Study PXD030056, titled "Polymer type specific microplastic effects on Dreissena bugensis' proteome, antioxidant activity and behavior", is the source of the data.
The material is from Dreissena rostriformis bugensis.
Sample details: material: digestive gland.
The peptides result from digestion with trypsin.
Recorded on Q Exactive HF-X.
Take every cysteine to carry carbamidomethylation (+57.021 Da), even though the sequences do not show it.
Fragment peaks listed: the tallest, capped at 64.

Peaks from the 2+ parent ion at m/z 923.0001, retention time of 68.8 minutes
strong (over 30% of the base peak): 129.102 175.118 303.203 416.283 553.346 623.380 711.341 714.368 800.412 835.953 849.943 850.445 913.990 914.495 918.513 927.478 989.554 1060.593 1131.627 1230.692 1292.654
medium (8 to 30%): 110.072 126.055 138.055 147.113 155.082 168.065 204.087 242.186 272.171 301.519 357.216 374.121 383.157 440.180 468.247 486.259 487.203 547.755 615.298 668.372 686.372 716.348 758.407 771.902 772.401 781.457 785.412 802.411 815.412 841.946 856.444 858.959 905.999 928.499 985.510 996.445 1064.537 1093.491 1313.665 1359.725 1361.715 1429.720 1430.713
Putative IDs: {"KLDEEVAAAHLDHLGVK": "secure, 99%"}
Elemental formula: C81H133N23O26
Theoretical neutral mass: 1843.9792 Da
Precursor error: +3.5 ppm
Share of listed intensity explained: 71%
From protein: Adenosylhomocysteinase (DPMN_193102, A0A9D3Y3L3)
Assigned peaks:
110.072: imm H
129.102: y1-H2O
147.113: y1
242.186: b2
303.203: y3
357.216: b3
374.121: internal-DEE
416.283: y4
468.247: b4-H2O
486.259: b4
487.203: internal-LDEE
553.346: y5
615.298: b5
668.372: y6
686.372: a6
714.368: b6
771.902: b14(2+)
772.401: b14(2+) 13C
781.457: y7
785.412: b7
800.412: b15(2+)
802.411: y15(2+)
849.943: b16(2+)
850.445: y16-NH3(2+)
856.444: b8
858.959: y16(2+)
913.990: prec-H2O(2+)
914.495: prec-NH3(2+)
918.513: y8
927.478: b9
989.554: y9
1060.593: y10
1064.537: b10
1131.627: y11
1230.692: y12
1292.654: b12
1359.725: y13
1429.720: b13
1430.713: b13 13C